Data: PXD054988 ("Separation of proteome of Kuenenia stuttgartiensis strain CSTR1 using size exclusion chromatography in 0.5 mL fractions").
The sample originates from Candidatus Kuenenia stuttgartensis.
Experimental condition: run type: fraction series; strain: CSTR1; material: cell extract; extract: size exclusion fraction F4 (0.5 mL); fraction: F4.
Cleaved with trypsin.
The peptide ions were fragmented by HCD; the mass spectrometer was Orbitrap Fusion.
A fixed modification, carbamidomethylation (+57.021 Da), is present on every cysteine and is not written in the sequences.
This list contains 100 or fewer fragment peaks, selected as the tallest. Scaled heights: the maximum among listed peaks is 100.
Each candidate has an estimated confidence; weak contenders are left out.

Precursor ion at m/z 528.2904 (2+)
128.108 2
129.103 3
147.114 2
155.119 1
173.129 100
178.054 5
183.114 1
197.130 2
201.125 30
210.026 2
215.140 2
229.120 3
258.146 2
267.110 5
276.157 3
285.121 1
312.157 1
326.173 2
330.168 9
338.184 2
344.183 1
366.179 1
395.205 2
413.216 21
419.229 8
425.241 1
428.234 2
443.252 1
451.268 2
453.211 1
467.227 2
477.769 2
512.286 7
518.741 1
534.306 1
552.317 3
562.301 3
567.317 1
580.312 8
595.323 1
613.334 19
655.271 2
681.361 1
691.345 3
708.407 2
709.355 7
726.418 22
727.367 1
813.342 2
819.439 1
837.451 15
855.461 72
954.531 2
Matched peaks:
m/z 129.103: y1-H2O
m/z 147.114: y1
m/z 173.129: a2
m/z 183.114: b2-H2O
m/z 197.130: internal-LT-H2O
m/z 201.125: b2
m/z 215.140: internal-LT
m/z 229.120: internal-VE
m/z 258.146: y2-H2O
m/z 267.110: internal-HE
m/z 276.157: y2
m/z 312.157: b3-H2O
m/z 326.173: internal-ELT-H2O
m/z 330.168: b3
m/z 338.184: internal-TVH
m/z 344.183: internal-ELT
m/z 366.179: internal-VHE
m/z 395.205: y3-H2O
m/z 413.216: y3
m/z 419.229: y7-H2O(2+)
m/z 425.241: b4-H2O
m/z 428.234: y7(2+)
m/z 443.252: b4
m/z 451.268: internal-LTVH
m/z 467.227: internal-TVHE
m/z 477.769: y8(2+)
m/z 512.286: y4
m/z 595.323: y5-H2O
m/z 613.334: y5
m/z 708.407: y6-H2O
m/z 726.418: y6
m/z 837.451: y7-H2O
m/z 855.461: y7
m/z 954.531: y8
Proposed peptide: TVELTVHEK (0.99)
Precursor error: +0.4 ppm; Species: Kuenenia stuttgartiensis